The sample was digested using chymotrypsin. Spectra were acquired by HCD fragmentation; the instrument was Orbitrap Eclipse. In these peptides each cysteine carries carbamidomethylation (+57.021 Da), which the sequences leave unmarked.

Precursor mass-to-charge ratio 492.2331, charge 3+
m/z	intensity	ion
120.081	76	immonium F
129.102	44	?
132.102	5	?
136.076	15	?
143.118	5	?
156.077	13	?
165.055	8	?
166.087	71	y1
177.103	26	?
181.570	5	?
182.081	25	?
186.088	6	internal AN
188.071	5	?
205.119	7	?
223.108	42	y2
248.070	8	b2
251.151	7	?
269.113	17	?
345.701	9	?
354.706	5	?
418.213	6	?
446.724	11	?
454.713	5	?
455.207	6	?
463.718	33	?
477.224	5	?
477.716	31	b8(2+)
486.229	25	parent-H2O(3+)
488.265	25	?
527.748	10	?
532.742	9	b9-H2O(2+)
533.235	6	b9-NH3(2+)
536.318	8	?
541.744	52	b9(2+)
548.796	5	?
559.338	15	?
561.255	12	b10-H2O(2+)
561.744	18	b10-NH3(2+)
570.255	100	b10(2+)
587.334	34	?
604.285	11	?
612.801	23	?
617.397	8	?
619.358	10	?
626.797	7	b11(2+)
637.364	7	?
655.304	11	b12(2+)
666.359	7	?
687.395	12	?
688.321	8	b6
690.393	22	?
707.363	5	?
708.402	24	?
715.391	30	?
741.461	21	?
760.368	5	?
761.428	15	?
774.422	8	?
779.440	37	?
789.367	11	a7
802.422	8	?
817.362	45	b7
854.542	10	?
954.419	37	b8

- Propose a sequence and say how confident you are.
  {"SCVRANEHQGIGF": 0.99}

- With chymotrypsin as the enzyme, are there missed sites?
  Zero missed sites.